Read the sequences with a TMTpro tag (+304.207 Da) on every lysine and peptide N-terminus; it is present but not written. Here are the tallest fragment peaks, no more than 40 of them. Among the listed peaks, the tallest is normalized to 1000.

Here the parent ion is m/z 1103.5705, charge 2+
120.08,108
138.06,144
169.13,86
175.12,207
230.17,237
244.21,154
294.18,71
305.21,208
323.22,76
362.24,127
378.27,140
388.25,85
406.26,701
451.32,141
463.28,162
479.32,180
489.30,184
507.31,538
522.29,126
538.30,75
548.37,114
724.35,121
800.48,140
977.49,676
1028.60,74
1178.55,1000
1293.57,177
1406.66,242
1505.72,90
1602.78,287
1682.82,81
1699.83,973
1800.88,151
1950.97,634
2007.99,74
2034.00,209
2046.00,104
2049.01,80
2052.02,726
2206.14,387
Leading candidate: TTPPVLDSDGSFFLYSR
Confidence: high, 99%
Close rivals: -
Mods: only the fixed ones | Formula: C95[13C]7H153N21[15N]2O31 | Calculated mass: 2205.1278 Da | Precursor error: -0.6 ppm | Intensity explained: 60% | Precursor neutral mass: 2205.126 Da
Assigned peaks: F immonium at 120.08, y1 at 175.12, int. PPV at 294.18, cleaved tag at 305.21, a1 at 378.27, b1 at 406.26, a2 at 479.32, b2-H2O at 489.30, b2 at 507.31, int. PPVLD at 522.29, y4 at 538.30, b5 at 800.48, b7 at 1028.60, y10 at 1178.55, y11 at 1293.57, y12 at 1406.66, y13 at 1505.72, y14 at 1602.78, y15 at 1699.83, y16 at 1800.88, precursor at 2206.14

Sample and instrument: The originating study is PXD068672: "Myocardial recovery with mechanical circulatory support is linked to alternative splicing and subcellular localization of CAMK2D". The sample was obtained from Homo sapiens. Recorded for this sample: material: left ventricular myocardium. The protein sample was treated with trypsin for digestion. The data come from Q Exactive HF-X. Peaks come from MaxQuant's processed lists, in which most multiply charged fragments are given as 1+.